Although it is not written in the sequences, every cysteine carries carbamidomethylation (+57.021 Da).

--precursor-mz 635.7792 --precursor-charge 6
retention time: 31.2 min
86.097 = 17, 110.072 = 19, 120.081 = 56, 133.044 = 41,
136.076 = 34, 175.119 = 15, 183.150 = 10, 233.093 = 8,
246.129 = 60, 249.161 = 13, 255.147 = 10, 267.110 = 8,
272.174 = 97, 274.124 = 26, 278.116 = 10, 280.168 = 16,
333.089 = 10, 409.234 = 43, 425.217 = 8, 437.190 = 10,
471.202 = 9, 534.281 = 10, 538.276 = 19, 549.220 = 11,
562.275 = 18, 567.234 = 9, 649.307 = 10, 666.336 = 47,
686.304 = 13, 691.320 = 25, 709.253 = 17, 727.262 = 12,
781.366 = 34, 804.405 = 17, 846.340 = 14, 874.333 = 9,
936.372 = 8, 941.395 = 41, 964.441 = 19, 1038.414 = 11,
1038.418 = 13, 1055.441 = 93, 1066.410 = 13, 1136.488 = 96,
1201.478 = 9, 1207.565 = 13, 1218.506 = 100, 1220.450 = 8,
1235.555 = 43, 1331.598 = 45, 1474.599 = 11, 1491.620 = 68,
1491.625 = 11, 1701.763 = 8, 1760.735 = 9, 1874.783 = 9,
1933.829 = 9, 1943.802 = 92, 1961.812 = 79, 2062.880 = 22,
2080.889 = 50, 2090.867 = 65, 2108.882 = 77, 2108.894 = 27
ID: VTSHHELCGDVCGGNHGGSFPLCLYNCDQEHPR
Estimated confidence: almost certain, 99%
Modifications: only the fixed ones
Elemental formula: C157H233N51O53S4
Neutral mass: 3808.632 Da
Residues whose order the peaks leave open: V1-H4, G9-D10, C12-H16, P21-L22
Labelled peaks:
86.097 = 17 <L/I immonium>, 110.072 = 19 <H immonium>, 120.081 = 56 <F immonium>, 133.044 = 41 <C(cam) immonium>,
136.076 = 34 <Y immonium>, 175.119 = 15 <y1>, 183.150 = 10 <n/a>, 233.093 = 8 <n/a>,
246.129 = 60 <int(LC-28)>, 249.161 = 13 <n/a>, 255.147 = 10 <y2-17>, 267.110 = 8 <int(HE)>,
272.174 = 97 <y2>, 274.124 = 26 <int(LC)>, 278.116 = 10 <int(YN)>, 280.168 = 16 <n/a>,
333.089 = 10 <int(CGD)>, 409.234 = 43 <y3>, 425.217 = 8 <b4>, 437.190 = 10 <int(CLY)>,
471.202 = 9 <y7^2+>, 534.281 = 10 <a5>, 538.276 = 19 <y4>, 549.220 = 11 <n/a>,
562.275 = 18 <b5>, 567.234 = 9 <n/a>, 649.307 = 10 <y5-17>, 666.336 = 47 <y5>,
686.304 = 13 <n/a>, 691.320 = 25 <b6>, 709.253 = 17 <n/a>, 727.262 = 12 <n/a>,
781.366 = 34 <y6>, 804.405 = 17 <b7>, 846.340 = 14 <n/a>, 874.333 = 9 <n/a>,
936.372 = 8 <n/a>, 941.395 = 41 <y7>, 964.441 = 19 <b8>, 1038.414 = 11 <y8-17>,
1038.418 = 13 <n/a>, 1055.441 = 93 <y8>, 1066.410 = 13 <n/a>, 1136.488 = 96 <b10>,
1201.478 = 9 <y9-17>, 1207.565 = 13 <a11>, 1218.506 = 100 <y9>, 1220.450 = 8 <n/a>,
1235.555 = 43 <b11>, 1331.598 = 45 <y10>, 1474.599 = 11 <y11-17>, 1491.620 = 68 <y11>,
1491.625 = 11 <n/a>, 1701.763 = 8 <y13>, 1760.735 = 9 <b16>, 1874.783 = 9 <b18>,
1933.829 = 9 <a19>, 1943.802 = 92 <b19-18>, 1961.812 = 79 <b19>, 2062.880 = 22 <n/a>,
2080.889 = 50 <a20>, 2090.867 = 65 <b20-18>, 2108.882 = 77 <b20>, 2108.894 = 27 <n/a>

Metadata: The sample analysed here came from Schistosoma haematobium. Sample details: run type: fraction series; strain: Egyptian strain; extract: OFFGEL fraction, trypsin digest; fraction: 11. Proteolytic enzyme: trypsin. Measured on TripleTOF 5600.